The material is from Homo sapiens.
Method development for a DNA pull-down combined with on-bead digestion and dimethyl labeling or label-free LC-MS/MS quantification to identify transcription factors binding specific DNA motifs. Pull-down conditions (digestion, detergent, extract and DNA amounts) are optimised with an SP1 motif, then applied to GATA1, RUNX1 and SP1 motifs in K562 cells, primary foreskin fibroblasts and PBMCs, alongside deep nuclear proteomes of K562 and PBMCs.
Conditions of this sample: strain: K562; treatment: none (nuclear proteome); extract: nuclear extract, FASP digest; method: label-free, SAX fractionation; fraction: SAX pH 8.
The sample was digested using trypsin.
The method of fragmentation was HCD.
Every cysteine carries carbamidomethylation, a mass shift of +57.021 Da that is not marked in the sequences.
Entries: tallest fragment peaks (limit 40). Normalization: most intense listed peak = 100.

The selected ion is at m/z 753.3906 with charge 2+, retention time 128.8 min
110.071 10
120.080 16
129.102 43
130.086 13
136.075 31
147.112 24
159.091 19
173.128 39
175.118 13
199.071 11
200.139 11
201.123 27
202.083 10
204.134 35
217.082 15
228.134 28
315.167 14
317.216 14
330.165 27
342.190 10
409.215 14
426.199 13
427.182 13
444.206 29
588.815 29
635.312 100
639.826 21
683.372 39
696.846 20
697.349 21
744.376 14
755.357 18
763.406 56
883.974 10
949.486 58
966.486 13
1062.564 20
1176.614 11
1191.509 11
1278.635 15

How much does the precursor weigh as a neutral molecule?
Subtract 1.00728 from the m/z and multiply the result by 2: 1504.767 Da.

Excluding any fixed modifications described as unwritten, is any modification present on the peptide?
No modification to report.

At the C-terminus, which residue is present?
Arginine, written R.

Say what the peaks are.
{"y1": 175.118, "y3": 409.215, "y5": 635.312, "y6": 763.406, "y7": 949.486, "y8": 1062.564, "y10": 1278.635, "y10++": 639.826, "y11++": 696.846, "b2": 228.134, "b3": 315.167, "b4": 444.206, "b4-H2O": 426.199, "b4-NH3": 427.182, "a2": 200.139, "prec-H2O++": 744.376, "internal SE-H2O": 199.071, "internal NS": 202.083, "internal SE": 217.082, "internal SEL": 330.165, "imm(F)": 120.080, "imm(W)": 159.091, "y11++ iso1": 697.349}

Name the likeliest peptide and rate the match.
  LNSELWKPESFR | firm, 99%

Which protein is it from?
Lysine-specific demethylase 3A (KDM3A, Q9Y4C1), residues 985 to 996.

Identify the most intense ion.
Identity of m/z 635.312: y5 - the last 5 residues (PESFR), charge 1+.

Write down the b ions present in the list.
b2, b3 and b4.

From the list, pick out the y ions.
y1, y3, y5, y6, y7, y8, y10 and y11.